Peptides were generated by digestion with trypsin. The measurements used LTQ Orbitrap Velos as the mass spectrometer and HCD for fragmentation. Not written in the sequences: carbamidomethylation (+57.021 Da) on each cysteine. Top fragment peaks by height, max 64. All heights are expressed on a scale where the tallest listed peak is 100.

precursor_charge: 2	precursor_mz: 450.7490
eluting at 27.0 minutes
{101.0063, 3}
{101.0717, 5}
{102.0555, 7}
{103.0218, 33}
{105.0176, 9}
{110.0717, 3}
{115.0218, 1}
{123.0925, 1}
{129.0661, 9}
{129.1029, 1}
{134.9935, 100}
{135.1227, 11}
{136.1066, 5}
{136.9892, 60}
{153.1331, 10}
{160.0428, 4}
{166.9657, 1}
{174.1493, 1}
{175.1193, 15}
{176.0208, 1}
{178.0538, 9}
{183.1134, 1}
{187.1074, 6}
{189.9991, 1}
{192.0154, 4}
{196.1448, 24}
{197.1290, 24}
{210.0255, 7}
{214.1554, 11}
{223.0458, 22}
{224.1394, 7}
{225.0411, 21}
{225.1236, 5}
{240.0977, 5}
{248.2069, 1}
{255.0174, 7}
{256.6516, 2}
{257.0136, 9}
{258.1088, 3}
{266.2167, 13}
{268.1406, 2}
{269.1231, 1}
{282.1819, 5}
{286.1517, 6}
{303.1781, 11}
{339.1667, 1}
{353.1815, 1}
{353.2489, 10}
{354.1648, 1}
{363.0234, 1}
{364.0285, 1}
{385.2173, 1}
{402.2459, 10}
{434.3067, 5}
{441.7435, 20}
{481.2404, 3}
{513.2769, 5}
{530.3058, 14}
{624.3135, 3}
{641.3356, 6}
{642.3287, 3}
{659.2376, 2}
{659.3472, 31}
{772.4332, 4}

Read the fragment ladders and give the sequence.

The precursor has m/z 450.7490 and charge 2+, which gives a neutral mass of 899.483 Da.

The y-ion series, read from the C-terminus, with a start of 19.018 (water plus a proton):
y1 175.1193: +156.1015 = R
y2 303.1781: +128.0588 = Q
y3 402.2459: +99.0678 = V
y4 530.3058: +128.0599 = Q
y5 659.3472: +129.0414 = E
y6 772.4332: +113.0860 = L/I
Intact peptide (MH+) less the final y ion: 128.06 = Q

Assigned peptide QIEQVQR, theoretical mass 899.482 Da. The steps do not tell L from I, so the letters chosen there are not shown by the ladders.

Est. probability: 0.99
Ion assignments: {"a1": 101.07, "imm E": 102.06, "y1": 175.12, "a2": 214.16, "b2-H2O": 224.14, "b2-NH3": 225.12, "y2-NH3": 286.15, "y2": 303.18, "b3-H2O": 353.18, "b3-NH3": 354.16, "y3-NH3": 385.22, "y3": 402.25, "precursor-H2O(2+)": 441.74, "b4-H2O": 481.24, "y4-NH3": 513.28, "y4": 530.31, "y5-H2O": 641.34, "y5": 659.35, "y6": 772.43}